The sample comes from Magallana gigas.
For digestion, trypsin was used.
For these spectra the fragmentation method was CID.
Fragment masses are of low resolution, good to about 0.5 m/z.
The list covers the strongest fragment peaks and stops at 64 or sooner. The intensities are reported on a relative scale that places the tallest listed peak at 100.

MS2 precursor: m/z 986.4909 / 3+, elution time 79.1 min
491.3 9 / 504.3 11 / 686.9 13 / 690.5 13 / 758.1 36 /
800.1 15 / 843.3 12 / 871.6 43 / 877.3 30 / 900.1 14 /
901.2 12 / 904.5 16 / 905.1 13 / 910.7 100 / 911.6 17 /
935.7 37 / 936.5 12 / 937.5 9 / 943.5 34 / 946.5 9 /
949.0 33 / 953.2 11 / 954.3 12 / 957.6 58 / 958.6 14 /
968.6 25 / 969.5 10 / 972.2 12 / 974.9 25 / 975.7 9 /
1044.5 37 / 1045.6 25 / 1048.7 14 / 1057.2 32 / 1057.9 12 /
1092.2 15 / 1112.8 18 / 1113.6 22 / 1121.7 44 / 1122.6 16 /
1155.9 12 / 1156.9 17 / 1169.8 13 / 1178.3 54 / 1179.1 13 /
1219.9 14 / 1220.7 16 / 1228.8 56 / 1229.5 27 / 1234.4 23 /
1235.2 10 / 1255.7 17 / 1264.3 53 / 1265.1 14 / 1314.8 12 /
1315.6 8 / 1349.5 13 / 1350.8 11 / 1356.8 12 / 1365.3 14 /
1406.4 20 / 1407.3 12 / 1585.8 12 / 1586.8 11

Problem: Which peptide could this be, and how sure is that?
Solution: IDTTATLENEKRPEAEDTPLLEQTDK (99%)

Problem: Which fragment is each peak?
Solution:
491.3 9 y(4) / 504.3 11 ? / 686.9 13 b(12)++ / 690.5 13 ? / 758.1 36 ? /
800.1 15 b(14)++ / 843.3 12 y(22)+++ / 871.6 43 y(15)++ / 877.3 30 ? / 900.1 14 b(16)++ /
901.2 12 ? / 904.5 16 ? / 905.1 13 ? / 910.7 100 y(24)+++ / 911.6 17 ? /
935.7 37 y(16)++ / 936.5 12 ? / 937.5 9 ? / 943.5 34 y(8) / 946.5 9 ? /
949.0 33 ? / 953.2 11 ? / 954.3 12 ? / 957.6 58 b(17)++ / 958.6 14 ? /
968.6 25 ? / 969.5 10 ? / 972.2 12 ? / 974.9 25 ? / 975.7 9 ? /
1044.5 37 y(9) / 1045.6 25 y(9) isotope / 1048.7 14 ? / 1057.2 32 y(18)++ / 1057.9 12 ? /
1092.2 15 ? / 1112.8 18 ? / 1113.6 22 ? / 1121.7 44 y(19)++ / 1122.6 16 ? /
1155.9 12 ? / 1156.9 17 ? / 1169.8 13 b(21)++ / 1178.3 54 y(20)++ / 1179.1 13 ? /
1219.9 14 ? / 1220.7 16 ? / 1228.8 56 y(21)++ / 1229.5 27 ? / 1234.4 23 b(22)++ /
1235.2 10 ? / 1255.7 17 ? / 1264.3 53 y(22)++ / 1265.1 14 ? / 1314.8 12 y(23)++ /
1315.6 8 ? / 1349.5 13 ? / 1350.8 11 ? / 1356.8 12 ? / 1365.3 14 y(24)++ /
1406.4 20 b(25)++ / 1407.3 12 ? / 1585.8 12 y(14) / 1586.8 11 y(14) isotope